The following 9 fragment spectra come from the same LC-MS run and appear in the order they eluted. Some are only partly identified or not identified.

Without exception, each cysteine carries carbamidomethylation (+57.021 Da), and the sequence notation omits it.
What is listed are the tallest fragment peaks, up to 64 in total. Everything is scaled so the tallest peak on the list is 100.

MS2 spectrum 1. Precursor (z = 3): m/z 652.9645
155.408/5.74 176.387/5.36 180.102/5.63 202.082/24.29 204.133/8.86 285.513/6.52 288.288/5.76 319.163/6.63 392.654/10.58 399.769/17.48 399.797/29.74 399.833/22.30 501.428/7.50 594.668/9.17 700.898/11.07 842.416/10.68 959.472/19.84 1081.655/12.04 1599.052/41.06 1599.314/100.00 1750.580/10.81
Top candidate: SNIM(ox)SSSSSTTTTTHVDGK, probability 0.60
Annotated peaks: 202.082 b2; 959.472 y9; 204.133 y2; 319.163 y3

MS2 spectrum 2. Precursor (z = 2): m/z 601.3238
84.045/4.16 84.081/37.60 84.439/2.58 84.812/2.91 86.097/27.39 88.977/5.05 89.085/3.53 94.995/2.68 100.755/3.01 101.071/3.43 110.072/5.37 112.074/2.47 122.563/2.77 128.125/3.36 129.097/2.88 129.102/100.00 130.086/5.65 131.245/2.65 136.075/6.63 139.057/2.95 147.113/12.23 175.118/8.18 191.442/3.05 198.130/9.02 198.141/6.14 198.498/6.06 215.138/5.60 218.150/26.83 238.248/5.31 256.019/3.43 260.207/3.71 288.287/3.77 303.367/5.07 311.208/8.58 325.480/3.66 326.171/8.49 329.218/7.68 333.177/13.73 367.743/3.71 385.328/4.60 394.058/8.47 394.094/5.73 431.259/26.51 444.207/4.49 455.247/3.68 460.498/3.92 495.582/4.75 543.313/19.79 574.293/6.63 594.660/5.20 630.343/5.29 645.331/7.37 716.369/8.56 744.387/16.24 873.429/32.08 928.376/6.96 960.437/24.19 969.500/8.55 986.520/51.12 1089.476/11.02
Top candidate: SKIENSPIDAK, probability 0.99
Annotated peaks: 129.102 y1-H2O; 986.520 y9; 84.081 immonium K-NH3; 873.429 y8; 86.097 immonium L/I; 218.150 y2; 543.313 y5; 744.387 y7; 333.177 y3; 147.113 y1; 311.208 b3-H2O; 326.171 internal PID; 329.218 b3; 130.086 y1-NH3; 630.343 y6; 444.207 internal IENS; 84.045 immonium E-H2O
Likely also present: IEDEAAAEQAR (2+, m/z 601.79): 175.118 y1; 574.293 y5; 645.331 y6; 716.369 y7; 960.437 y9; 1089.476 y10

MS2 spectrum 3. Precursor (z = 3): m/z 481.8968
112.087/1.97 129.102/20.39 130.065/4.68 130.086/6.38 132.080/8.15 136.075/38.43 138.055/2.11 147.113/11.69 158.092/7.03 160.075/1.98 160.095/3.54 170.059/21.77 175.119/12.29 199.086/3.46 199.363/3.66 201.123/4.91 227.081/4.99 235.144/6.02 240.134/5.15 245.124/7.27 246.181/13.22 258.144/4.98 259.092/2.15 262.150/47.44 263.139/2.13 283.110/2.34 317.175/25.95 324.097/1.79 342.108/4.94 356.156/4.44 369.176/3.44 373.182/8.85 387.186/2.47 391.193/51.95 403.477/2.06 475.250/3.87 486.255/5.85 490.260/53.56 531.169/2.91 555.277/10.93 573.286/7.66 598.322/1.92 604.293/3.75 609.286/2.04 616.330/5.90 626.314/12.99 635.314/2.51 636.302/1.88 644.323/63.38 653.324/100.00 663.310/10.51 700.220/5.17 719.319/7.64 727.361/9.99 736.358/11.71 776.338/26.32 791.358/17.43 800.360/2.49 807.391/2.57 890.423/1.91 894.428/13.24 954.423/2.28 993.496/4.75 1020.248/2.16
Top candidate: KEEVSAM(ox)YVESR, probability 0.99
Annotated peaks: 653.324 y5; 644.323 b6; 490.260 y4; 391.193 y3; 262.150 y2; 136.075 immonium Y; 791.358 b7; 894.428 y8-CH4SO; 626.314 b6-H2O; 175.119 y1; 736.358 y6-CH4SO; 555.277 b5-H2O; 727.361 b7-CH4SO; 373.182 y3-H2O; 573.286 b5; 245.124 y2-NH3; 158.092 y1-NH3; 235.144 internal YV-CO; 616.330 a6; 486.255 b4; 240.134 b2-H2O; 258.144 b2; 993.496 y9-CH4SO; 369.176 b3-H2O; 635.314 y5-H2O; 800.360 y6; 387.186 b3; 954.423 b8; 259.092 internal EE; 263.139 internal YV; 112.087 immonium R-NH3; 890.423 b8-CH4SO; 636.302 y5-NH3

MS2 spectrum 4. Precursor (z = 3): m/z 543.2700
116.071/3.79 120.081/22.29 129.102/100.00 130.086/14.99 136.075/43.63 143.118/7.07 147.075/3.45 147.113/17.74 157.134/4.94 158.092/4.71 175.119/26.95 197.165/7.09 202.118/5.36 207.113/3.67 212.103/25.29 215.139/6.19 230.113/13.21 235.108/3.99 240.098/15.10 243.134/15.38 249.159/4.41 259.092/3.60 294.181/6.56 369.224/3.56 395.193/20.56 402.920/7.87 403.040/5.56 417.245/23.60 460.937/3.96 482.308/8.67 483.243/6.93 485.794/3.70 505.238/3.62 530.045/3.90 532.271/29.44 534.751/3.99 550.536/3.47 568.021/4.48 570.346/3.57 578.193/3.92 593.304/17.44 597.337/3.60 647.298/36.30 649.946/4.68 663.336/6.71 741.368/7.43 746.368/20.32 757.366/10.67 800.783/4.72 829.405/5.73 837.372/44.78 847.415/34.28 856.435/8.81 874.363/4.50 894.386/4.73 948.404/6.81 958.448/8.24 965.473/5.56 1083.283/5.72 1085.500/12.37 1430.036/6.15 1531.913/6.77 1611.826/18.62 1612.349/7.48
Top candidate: KLEEYKDEANNFK, probability 0.90
Annotated peaks: 129.102 y1-H2O; 837.372 y7; 136.075 immonium Y; 120.081 immonium F; 147.113 y1; 593.304 y5; 130.086 y1-NH3; 483.243 y8(2+); 663.336 b5; 294.181 y2; 965.473 y8; 505.238 y4-NH3

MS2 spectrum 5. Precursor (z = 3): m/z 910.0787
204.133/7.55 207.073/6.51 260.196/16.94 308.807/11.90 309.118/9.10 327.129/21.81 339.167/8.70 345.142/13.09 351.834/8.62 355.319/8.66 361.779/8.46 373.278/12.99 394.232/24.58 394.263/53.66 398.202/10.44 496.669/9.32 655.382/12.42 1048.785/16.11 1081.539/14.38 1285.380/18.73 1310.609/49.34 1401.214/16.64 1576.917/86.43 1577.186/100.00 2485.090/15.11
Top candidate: ETNVSSSDEPTGTIDNGEQSCFILK, probability 0.60
Annotated peaks: 1310.609 y11; 327.129 b3-H2O; 260.196 y2; 1081.539 y9; 345.142 b3; 373.278 y3

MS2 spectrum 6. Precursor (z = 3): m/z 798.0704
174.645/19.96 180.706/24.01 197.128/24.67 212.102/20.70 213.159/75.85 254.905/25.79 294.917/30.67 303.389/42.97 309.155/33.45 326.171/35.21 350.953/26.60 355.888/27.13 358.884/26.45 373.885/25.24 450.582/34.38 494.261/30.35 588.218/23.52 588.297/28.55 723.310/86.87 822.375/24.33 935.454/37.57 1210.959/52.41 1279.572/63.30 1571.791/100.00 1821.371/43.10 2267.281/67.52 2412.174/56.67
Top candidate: LVVPVEPAPPNPSCLVCSDSVR, probability 0.60
Annotated peaks: 723.310 y6; 213.159 b2; 1279.572 y11; 935.454 y8; 326.171 internal PVE; 309.155 internal PPN; 494.261 internal PVEPA; 822.375 y7

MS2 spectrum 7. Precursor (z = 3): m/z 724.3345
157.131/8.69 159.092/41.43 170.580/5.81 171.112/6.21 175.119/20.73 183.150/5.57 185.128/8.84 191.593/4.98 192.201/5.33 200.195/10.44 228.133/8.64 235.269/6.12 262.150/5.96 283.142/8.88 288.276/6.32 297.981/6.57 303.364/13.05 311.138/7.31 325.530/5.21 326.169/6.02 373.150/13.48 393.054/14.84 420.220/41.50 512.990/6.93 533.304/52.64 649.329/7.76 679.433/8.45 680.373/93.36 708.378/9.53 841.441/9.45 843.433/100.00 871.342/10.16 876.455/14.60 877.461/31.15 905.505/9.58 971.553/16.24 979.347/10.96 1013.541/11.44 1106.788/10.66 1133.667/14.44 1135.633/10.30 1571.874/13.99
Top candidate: LSDESYYGDQGLYFISASR, probability 0.90
Annotated peaks: 843.433 y7; 680.373 y6; 533.304 y5; 420.220 y4; 175.119 y1; 1013.541 y9; 283.142 internal YF-CO; 311.138 internal YF; 171.112 internal GL; 262.150 y2

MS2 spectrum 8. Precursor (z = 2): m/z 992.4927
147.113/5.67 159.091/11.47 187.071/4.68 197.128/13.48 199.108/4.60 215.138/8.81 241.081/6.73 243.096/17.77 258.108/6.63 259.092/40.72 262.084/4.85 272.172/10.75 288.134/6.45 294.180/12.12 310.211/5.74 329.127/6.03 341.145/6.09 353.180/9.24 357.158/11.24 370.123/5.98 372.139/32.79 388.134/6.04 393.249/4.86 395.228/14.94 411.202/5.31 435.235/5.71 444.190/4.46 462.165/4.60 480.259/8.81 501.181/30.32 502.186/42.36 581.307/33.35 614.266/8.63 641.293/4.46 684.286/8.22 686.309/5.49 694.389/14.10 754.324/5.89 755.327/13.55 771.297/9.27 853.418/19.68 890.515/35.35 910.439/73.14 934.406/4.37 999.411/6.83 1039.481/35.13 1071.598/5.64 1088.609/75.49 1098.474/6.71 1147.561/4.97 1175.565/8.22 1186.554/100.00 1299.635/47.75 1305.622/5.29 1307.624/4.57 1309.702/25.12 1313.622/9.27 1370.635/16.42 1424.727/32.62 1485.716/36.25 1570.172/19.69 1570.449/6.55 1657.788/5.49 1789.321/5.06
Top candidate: LTCSVDGYPTPVITWFK, probability 0.99
Annotated peaks: 1088.609 y9; 890.515 y7; 581.307 y4; 395.228 internal PTPV; 694.389 y5; 197.128 b2-H2O; 294.180 y2; 159.091 immonium W; 357.158 b3-H2O; 215.138 b2; 480.259 y3; 310.211 internal PVI; 147.113 y1; 462.165 internal CSVD; 444.190 b4-H2O

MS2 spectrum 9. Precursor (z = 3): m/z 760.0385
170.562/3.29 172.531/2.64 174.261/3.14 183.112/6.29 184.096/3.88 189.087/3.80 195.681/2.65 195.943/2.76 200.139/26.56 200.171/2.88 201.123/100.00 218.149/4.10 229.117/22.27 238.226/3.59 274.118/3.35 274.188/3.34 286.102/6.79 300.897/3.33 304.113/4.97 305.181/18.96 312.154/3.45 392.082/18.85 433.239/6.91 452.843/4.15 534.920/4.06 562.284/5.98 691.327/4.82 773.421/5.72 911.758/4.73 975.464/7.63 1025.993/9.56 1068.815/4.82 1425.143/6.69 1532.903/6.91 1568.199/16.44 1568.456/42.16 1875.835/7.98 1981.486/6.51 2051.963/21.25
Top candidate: NLTSDLDSLRETLEEEQSAK, probability 0.90
Annotated peaks: 201.123 y2-NH3; 200.139 a2; 229.117 internal DL; 305.181 y3; 1025.993 y18(2+); 975.464 y17(2+); 433.239 y4; 286.102 internal TSD-H2O; 562.284 y5; 304.113 internal TSD; 691.327 y6; 218.149 y2; 189.087 internal TS; 312.154 b3-NH3

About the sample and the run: The analysed material came from Schistosoma mansoni. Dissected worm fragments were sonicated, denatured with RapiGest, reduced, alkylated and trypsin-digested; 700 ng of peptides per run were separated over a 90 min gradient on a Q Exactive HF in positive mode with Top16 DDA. Conditions of this sample: material: esophageal fragment of adult worm; time: adult, 45 days after mouse infection. The proteins underwent trypsin digestion. Acquisition instrument: Q Exactive HF.